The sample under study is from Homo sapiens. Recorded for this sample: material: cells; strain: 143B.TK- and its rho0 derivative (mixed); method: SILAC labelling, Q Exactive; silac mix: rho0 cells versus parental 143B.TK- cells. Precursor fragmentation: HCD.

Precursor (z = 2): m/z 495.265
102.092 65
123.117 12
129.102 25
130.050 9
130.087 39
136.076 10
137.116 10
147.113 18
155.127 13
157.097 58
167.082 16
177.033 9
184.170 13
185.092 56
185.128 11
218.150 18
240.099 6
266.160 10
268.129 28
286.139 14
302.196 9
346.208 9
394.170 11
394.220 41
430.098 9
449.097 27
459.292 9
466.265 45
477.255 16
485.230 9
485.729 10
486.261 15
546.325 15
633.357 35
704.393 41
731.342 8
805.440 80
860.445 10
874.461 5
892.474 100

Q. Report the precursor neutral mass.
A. The value is 988.515 Da, the product of (m/z − 1.00728) and 2.

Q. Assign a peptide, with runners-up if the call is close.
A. PSTASSLQAK
ID confidence: almost certain, 99%
Lower-ranked matches: none found

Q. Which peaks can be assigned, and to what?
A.
* 129.102 = y1-H2O
* 130.087 = y1-NH3
* 147.113 = y1
* 157.097 = a2
* 167.082 = b2-H2O
* 185.092 = b2
* 218.150 = y2
* 268.129 = b3-H2O
* 286.139 = b3
* 346.208 = y3
* 394.220 = y8-H2O^2
* 459.292 = y4
* 486.261 = precursor-H2O^2
* 546.325 = y5
* 633.357 = y6
* 704.393 = y7
* 805.440 = y8
* 874.461 = y9-H2O
* 892.474 = y9

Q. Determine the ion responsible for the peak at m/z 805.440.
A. At m/z 805.440 the ion is y8, which denotes the last 8 residues (TASSLQAK), charge 1+.